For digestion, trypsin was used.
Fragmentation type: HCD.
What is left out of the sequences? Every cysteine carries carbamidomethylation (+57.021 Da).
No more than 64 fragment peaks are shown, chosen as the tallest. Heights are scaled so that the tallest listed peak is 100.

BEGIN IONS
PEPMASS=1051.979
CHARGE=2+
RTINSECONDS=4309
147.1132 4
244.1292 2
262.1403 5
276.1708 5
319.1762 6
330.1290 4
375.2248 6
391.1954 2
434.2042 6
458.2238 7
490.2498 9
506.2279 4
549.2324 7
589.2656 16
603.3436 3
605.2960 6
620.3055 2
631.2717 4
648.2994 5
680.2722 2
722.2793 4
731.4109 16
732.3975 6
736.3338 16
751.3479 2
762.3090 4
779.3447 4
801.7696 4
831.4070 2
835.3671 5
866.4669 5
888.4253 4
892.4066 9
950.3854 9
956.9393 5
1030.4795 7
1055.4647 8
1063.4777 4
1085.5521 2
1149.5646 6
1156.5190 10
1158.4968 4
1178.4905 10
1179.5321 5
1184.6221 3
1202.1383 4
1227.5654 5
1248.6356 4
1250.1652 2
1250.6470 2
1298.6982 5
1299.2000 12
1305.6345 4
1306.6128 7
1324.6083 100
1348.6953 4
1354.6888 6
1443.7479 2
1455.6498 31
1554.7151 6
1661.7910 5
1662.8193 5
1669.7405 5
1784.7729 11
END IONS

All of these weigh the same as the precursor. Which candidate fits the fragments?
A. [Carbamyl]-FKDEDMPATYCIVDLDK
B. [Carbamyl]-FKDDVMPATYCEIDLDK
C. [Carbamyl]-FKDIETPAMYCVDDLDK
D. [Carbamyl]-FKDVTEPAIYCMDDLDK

Candidate B. A count of matched b and y ions gives 10 for A, 21 for B, 11 for C and 10 for D.

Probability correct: 0.99
Fragment assignments:
- 1324.61: y11
- 1455.65: y12
- 1784.77: y15
- 1156.52: y9
- 490.25: y4
- 892.41: y7
- 1055.46: y8
- 1306.61: y11-18
- 458.22: int KDDV
- 549.23: b4
- 1030.48: b9-18
- 319.18: b2
- 1554.72: y13
- 434.20: b3
- 375.22: y3
- 835.37: y14(2+)
- 262.14: y2
- 1227.57: y10
- 1669.74: y14
- 956.94: y16(2+)
- 648.30: b5
- 631.27: b5-17
- 779.34: b6
- 722.28: int PATYCE
- 762.31: b6-17
- 330.13: int DDV
- 147.11: y1
- 603.34: y5
- 751.35: a6
- 620.31: a5
- 244.13: y2-18